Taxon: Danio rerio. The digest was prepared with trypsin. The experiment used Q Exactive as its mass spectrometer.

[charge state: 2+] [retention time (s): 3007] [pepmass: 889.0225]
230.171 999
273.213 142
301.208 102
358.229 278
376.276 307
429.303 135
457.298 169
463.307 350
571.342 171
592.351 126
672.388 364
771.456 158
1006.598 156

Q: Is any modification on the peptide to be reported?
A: Yes, the peptide carries a TMT 6/10/11-plex tag on the N-terminus and a TMT 6/10/11-plex tag on K13.

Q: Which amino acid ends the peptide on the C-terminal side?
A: K, lysine.

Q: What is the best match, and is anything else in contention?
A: (+229.16)-AGVNTVTTLVESK(+229.16)
Confidence: almost certain, 99%
Other contenders: -

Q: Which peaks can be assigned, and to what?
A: 230.171 cleaved tag; 273.213 a1; 301.208 b1; 358.229 b2; 376.276 y1; 429.303 a3; 457.298 b3; 463.307 y2; 571.342 b4; 592.351 y3; 672.388 b5; 771.456 b6; 1006.598 y7

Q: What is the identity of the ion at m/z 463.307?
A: m/z 463.307 corresponds to y2, i.e. the last 2 residues (SK), charge 1+.

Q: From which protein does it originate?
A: 60S ribosomal protein L7a (rpl7a, Q6PBZ1), residues 138 to 150.

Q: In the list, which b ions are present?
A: b1, b2, b3, b4, b5 and b6.

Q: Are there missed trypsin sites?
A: Zero.